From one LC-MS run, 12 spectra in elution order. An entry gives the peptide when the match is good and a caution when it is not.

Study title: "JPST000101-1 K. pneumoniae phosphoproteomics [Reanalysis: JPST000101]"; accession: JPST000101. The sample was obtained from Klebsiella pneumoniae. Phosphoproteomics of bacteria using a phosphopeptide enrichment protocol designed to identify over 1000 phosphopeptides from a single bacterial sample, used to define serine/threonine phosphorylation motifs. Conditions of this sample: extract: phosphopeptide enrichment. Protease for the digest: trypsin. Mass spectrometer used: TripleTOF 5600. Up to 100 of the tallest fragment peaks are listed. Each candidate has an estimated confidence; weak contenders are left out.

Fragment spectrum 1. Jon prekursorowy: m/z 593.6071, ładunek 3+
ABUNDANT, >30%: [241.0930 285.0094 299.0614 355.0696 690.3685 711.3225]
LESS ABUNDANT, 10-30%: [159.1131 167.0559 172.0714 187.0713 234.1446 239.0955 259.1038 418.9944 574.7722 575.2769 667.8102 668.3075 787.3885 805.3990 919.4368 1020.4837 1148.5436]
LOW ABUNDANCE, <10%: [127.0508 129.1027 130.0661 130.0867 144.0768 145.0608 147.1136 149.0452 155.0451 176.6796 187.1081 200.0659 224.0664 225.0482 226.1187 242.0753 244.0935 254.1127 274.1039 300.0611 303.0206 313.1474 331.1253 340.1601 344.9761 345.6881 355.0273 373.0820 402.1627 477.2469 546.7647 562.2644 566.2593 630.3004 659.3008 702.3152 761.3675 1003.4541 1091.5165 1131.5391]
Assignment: NGSVSGEGATNN(+0.98)GRGWSK
Estimated confidence: 99%
Close rivals: none found
Calculated monoisotopic mass: 1777.7980 Da; Matched intensity: 58%; Cleavages seen: 13 of 17
Fragment matches:
y1	147.11
y2	234.14
y4	477.25
y6	690.37
y6 2+	345.69
y7	805.40
y8	919.44
y9	1020.48
y10	1091.52
y11	1148.54
y11 2+	574.77
y13 2+	667.81
y14 2+	711.32
b2	172.07
b3	259.10
y1-H2O	129.10
y1-NH3	130.09
y7-H2O	787.39
y9-NH3	1003.45
y11-NH3 2+	566.26
y13-NH3 2+	659.30
y14-H2O 2+	702.32
b2-NH3	155.05
b3-H2O	241.09
b3-NH3	242.08
b4-H2O	340.16
a2	144.08
int. GS-H2O	127.05
int. GS	145.06
int. SV-CO	159.11
int. GE	187.07
int. SV	187.11
int. GEG	244.09
int. SGE	274.10
int. TNN(+0.98)	331.13
int. ATNN(+0.98)	402.16
y11 2+ iso1	575.28
y13 2+ iso1	668.31

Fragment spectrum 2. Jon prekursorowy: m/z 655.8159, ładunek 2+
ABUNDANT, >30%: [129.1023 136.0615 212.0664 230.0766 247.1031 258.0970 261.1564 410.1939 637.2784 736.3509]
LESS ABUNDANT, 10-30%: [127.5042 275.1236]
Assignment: HHQAYVTNLNN
Estimated confidence: 90%
Close rivals: none found
Calculated monoisotopic mass: 1309.6163 Da; Matched intensity: 55%; Cleavages seen: 4 of 10
Fragment matches:
y2	247.10
b2	275.12
b5	637.28
b6	736.35
y2-NH3	230.08
b7-H2O 2+	410.19

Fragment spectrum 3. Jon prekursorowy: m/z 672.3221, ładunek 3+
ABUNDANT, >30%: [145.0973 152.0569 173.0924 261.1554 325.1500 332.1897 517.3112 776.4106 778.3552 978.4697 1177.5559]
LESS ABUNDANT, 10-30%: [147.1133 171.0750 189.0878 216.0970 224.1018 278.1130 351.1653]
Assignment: ATSTVTGGYAQSDMQGKANK
Estimated confidence: 90%
Close rivals: none found
Calculated monoisotopic mass: 2013.9426 Da; Matched intensity: 77%; Cleavages seen: 8 of 19
Fragment matches:
y1	147.11
y2	261.16
y3	332.19
y5	517.31
y7	776.41
y9	978.47
y11	1177.56
b2	173.09
a2	145.10
int. TS-H2O	171.08
int. TS	189.09
int. QS	216.10
int. GGY	278.11

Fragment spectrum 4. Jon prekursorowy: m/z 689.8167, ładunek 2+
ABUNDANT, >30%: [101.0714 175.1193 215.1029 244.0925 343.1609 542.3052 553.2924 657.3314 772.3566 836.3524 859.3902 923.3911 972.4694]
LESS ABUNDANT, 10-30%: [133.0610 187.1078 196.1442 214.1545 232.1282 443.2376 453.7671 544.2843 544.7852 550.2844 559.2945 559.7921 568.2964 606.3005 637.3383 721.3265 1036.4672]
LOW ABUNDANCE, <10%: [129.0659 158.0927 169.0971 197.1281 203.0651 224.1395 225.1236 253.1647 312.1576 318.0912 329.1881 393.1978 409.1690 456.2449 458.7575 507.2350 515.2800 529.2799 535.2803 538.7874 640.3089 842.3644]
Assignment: VDQLSN(+0.98)DVNAM(+15.99)R
Estimated confidence: 99%
Close rivals: none found
Calculated monoisotopic mass: 1377.6194 Da; Matched intensity: 68%; Cleavages seen: 9 of 11
Fragment matches:
y1	175.12
y3	393.20
y4	507.24
y5	606.30
y6	721.33
y7	836.35
y8	923.39
y9	1036.47
b2	215.10
b3	343.16
b4	456.24
y1-NH3	158.09
y4-CH4SO	443.24
y5-CH4SO	542.31
y6-CH4SO	657.33
y7-CH4SO	772.36
y8-CH4SO	859.39
y9-CH4SO	972.47
a2	187.11
int. SN(+0.98)D	318.09
Imm-Q	101.07

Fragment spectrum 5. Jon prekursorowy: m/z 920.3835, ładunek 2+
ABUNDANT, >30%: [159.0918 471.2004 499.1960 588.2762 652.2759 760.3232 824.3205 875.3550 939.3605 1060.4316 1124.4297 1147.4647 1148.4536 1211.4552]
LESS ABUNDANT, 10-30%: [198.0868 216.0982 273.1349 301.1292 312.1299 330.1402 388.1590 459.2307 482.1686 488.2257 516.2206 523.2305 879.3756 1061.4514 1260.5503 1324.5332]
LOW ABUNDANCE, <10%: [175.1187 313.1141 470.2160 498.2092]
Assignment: QSNWLSGQN(+0.98)GDEGGSM(+15.99)R
Estimated confidence: 99%
Close rivals: none found
Calculated monoisotopic mass: 1838.7490 Da; Matched intensity: 84%; Cleavages seen: 10 of 16
Fragment matches:
y1	175.12
y5	523.23
y6	652.28
y8	824.32
y9	939.36
y11	1124.43
y12	1211.46
y13	1324.53
b2	216.10
b3	330.14
b4	516.22
y5-CH4SO	459.23
y6-CH4SO	588.28
y8-CH4SO	760.32
y9-CH4SO	875.36
y11-CH4SO	1060.43
y12-CH4SO	1147.46
y13-CH4SO	1260.55
b2-H2O	198.09
b3-H2O	312.13
b3-NH3	313.11
b4-H2O	498.21
b4-NH3	499.20
a4	488.23
int. NW-CO	273.13
int. NW	301.13
int. SNW	388.16
Imm-W	159.09

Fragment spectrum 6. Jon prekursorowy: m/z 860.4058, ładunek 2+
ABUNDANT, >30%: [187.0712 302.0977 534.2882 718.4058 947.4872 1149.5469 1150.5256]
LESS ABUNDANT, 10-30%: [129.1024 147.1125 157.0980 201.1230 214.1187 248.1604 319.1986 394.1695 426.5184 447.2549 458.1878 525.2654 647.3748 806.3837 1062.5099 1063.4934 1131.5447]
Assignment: GVGEDISDGGN(+0.98)AISGAATK
Estimated confidence: 98%
Close rivals: none found
Calculated monoisotopic mass: 1718.7959 Da; Matched intensity: 82%; Cleavages seen: 13 of 18
Fragment matches:
y1	147.11
y2	248.16
y3	319.20
y5	447.25
y6	534.29
y7	647.37
y8	718.41
y11	947.49
y12	1062.51
y13	1149.55
b2	157.10
b3	214.12
b5	458.19
y13-H2O	1131.54
a2	129.10
int. GE	187.07
int. IS	201.12
int. GED	302.10

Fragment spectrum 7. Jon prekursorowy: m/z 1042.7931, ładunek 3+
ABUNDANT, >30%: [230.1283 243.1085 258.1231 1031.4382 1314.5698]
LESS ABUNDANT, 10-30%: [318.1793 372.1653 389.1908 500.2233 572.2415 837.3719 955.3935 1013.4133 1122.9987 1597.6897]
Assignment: AWNQPGNNGQDRDPWGSSKPGGNSEGN(+0.98)GNK
Estimated confidence: 55%
Close rivals: none of these [45%]
Fragment matches:
y3	318.18
y11	1031.44
y17 2+	837.37
y22 2+	1123.00
b2	258.12
b3	372.17
b4	500.22
a2	230.13
int. NQ	243.11

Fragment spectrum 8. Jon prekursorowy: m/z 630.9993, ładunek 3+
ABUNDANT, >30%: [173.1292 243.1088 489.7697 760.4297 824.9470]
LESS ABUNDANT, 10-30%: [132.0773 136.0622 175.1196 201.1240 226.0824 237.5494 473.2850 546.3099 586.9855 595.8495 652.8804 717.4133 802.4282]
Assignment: NQESELVIHRPN(+0.98)GQIR
Estimated confidence: 85%
Close rivals: none of these [15%]
Calculated monoisotopic mass: 1889.9708 Da; Matched intensity: 59%; Cleavages seen: 7 of 15
Fragment matches:
y1	175.12
y4	473.29
y8 2+	489.77
y9 2+	546.31
y10 2+	595.85
y13 2+	760.43
y14 2+	824.95
b2	243.11
b2-NH3	226.08

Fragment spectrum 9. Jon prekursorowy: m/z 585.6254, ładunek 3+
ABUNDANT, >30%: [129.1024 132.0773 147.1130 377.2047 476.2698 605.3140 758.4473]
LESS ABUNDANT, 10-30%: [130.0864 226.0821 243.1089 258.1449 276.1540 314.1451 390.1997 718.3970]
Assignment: NQAFKN(+0.98)GEFIEVTEK
Estimated confidence: 90%
Close rivals: none found
Calculated monoisotopic mass: 1753.8523 Da; Matched intensity: 85%; Cleavages seen: 8 of 14
Fragment matches:
y1	147.11
y2	276.15
y3	377.20
y4	476.27
y5	605.31
y6	718.40
b2	243.11
b3	314.15
y1-H2O	129.10
y1-NH3	130.09
y2-H2O	258.14
b2-NH3	226.08
int. EFI	390.20

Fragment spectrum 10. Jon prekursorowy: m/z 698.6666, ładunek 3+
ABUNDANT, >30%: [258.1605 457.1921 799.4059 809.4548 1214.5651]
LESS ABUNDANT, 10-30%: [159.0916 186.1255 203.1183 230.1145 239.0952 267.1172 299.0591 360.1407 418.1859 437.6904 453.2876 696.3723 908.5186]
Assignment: KGGPLADGIVITPS(+79.97)HNPPED
Estimated confidence: 65%
Close rivals: KGGPLADGIVIT(+79.97)PSHNPPED [25%]
The site of the modification is ambiguous.
Fragment matches (best match):
y3	360.14
y4	457.19
b2	186.13
b5	453.29
b8	696.37
b9	809.45
b10	908.52
y8-H3PO4 2+	437.69

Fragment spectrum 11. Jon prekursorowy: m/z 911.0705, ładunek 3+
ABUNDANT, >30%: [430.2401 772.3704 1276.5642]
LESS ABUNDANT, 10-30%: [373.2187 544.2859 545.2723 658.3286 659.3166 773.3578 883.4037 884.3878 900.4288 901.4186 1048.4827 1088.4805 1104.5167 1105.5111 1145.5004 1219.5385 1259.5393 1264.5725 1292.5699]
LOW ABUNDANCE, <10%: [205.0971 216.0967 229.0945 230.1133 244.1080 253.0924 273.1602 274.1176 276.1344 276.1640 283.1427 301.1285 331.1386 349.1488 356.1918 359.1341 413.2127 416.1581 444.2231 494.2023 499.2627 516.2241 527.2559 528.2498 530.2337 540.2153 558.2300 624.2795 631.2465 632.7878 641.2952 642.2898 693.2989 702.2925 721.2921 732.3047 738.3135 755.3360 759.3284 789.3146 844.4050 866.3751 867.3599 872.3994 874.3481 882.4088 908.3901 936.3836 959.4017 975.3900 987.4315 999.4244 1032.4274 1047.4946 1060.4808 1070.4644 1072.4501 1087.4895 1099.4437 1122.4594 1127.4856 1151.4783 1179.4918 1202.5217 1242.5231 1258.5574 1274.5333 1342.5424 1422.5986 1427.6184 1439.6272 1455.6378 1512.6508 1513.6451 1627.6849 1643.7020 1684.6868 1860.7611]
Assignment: LGWSQYHDTGFYGN(+0.98)GFQNNNGPTR
Estimated confidence: 98%
Close rivals: none found
Calculated monoisotopic mass: 2730.1847 Da; Matched intensity: 68%; Cleavages seen: 17 of 23
Fragment matches:
y2	276.16
y3	373.22
y4	430.24
y5	544.29
y6	658.33
y7	772.37
y8	900.43
y9	1047.49
y10	1104.52
y11	1219.54
y12	1276.56
y13	1439.63
y15	1643.70
b4	444.22
b7	872.40
b8	987.43
b9	1088.48
b10	1145.50
b11	1292.57
b12	1455.64
b13	1512.65
b14	1627.68
b15	1684.69
b20 2+	1151.48
y3-NH3	356.19
y4-NH3	413.21
y5-NH3	527.26
y6-NH3	641.30
y7-NH3	755.34
y8-H2O	882.41
y8-NH3	883.40
y10-NH3	1087.49
y11-NH3	1202.52
y12-H2O	1258.56
y12-NH3	1259.54
y13-NH3	1422.60
y21-NH3 2+	1179.49
b9-H2O	1070.46
b10-H2O	1127.49
a7	844.41
a9	1060.48
a11	1264.57
int. GF	205.10
int. SQ	216.10
int. NN	229.09
int. GW	244.11
int. HD	253.09
int. WS	274.12
int. FQ	276.13
int. YH	301.13
int. GWS	331.14
int. YHD	416.16
y10 iso1	1105.51
b13 iso1	1513.65

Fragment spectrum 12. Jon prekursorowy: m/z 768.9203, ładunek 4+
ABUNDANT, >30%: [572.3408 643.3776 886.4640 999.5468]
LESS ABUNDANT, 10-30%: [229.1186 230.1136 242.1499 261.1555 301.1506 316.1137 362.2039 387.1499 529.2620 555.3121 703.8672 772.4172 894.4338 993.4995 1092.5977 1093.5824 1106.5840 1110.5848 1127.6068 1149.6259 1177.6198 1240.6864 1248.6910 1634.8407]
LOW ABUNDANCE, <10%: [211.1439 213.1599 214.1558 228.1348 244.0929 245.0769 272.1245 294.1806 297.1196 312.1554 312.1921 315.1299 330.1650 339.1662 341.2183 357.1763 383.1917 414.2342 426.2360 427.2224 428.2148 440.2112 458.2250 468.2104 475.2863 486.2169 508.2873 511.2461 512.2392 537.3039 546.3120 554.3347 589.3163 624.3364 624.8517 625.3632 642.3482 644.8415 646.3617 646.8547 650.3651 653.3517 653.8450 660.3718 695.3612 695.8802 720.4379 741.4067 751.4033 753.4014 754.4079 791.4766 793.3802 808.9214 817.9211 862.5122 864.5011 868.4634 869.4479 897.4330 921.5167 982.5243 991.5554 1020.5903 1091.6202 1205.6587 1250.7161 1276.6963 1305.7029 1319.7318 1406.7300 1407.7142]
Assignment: unidentified